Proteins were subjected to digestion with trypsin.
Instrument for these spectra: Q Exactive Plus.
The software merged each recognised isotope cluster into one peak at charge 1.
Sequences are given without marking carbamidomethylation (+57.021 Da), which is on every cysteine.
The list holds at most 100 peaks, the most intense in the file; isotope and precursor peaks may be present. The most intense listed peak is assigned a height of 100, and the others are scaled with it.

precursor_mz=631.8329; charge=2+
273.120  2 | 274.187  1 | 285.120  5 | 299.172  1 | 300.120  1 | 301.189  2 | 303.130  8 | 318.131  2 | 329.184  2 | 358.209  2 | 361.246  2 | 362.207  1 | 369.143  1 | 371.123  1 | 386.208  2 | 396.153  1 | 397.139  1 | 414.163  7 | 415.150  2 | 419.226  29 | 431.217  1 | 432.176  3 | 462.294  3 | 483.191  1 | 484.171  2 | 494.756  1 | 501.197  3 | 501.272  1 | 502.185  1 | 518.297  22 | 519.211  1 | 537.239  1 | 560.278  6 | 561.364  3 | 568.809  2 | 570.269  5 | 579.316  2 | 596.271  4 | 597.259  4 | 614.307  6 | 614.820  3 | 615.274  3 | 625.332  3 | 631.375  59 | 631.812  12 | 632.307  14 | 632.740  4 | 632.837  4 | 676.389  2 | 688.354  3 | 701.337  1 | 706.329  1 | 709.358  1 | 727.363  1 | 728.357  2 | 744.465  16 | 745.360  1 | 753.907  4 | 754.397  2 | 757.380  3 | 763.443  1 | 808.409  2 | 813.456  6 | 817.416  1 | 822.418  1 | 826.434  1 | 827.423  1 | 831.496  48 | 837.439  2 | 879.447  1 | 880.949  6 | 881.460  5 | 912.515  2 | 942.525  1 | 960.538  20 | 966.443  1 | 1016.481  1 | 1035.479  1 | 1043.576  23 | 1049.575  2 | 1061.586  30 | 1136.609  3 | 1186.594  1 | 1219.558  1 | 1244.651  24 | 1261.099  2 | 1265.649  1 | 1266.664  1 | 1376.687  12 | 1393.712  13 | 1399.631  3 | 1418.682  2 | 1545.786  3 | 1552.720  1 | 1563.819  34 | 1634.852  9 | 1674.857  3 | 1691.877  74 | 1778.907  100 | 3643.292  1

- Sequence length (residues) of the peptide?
  12 residues long.

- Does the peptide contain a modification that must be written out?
  No modifications to list.

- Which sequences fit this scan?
  1) SNTESIIVGQSK, confident, 99%

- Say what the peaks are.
  internal GQS	273.120
b3-H2O	285.120
internal TES-H2O	300.120
b3	303.130
internal TES	318.131
y3	362.207
b4-H2O	414.163
b4-NH3	415.150
y4	419.226
internal TESI	431.217
b4	432.176
b5-H2O	501.197
y5-NH3	501.272
b5-NH3	502.185
y5	518.297
b5	519.211
y11-H2O 2+	579.316
b6-NH3	615.274
b7-H2O	727.363
b7-NH3	728.357
y7	744.465
b8-H2O	826.434
b8-NH3	827.423
y8	831.496
y9-H2O	942.525
y9	960.538
y10-H2O	1043.576
y10	1061.586

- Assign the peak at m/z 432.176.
  It is b4 at m/z 432.176: the first 4 residues (SNTE), charge 1+.

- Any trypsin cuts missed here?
  No.

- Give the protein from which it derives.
  Threonine/serine transporter TdcC (tdcC, A0A7H8UCL7), residues 2 to 13.

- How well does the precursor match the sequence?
  We calculate m/z 631.8330, so the error is -0.1 ppm.